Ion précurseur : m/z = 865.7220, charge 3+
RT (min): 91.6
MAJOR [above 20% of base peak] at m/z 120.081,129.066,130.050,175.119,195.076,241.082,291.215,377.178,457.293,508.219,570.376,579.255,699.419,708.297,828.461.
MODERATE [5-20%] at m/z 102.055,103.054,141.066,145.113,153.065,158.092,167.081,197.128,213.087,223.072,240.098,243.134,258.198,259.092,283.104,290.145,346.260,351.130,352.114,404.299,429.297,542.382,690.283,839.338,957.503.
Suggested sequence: [iTRAQ4plex]-IAQLEEELEEEQGNMEAMSDR
Reliability: high
Next best: none
Modified residues: an iTRAQ 4-plex tag on the N-terminus
Chemical formula: C102[13C]3H171N28[15N]O43S2
Calculated mass: 2594.1598 Da
Matched intensity: 70%
Bonds covered: 13 of 20
Species: Homo sapiens
Residues the ladder does not order: A2-Q3, L8-N14
Peak annotations: b3 = 457.293 | b5 = 699.419 | int. EE-H2O = 241.082 | y5 = 579.255 | y3 = 377.178 | y4 = 508.219 | y1 = 175.119 | b4 = 570.376 | y6 = 708.297 | b6 = 828.461 | b7 = 957.503 | a3 = 429.297 | b1 = 258.198 | a4 = 542.382 | imm E = 102.055 | y1-NH3 = 158.092 | y7 = 839.338 | int. EE = 259.092 | y6-H2O = 690.283 | int. LE = 243.134 | y2 = 290.145

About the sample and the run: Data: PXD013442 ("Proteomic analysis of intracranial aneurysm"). Taxon: Homo sapiens. Cleavage enzyme: trypsin. Which instrument and fragmentation? LTQ Orbitrap and HCD.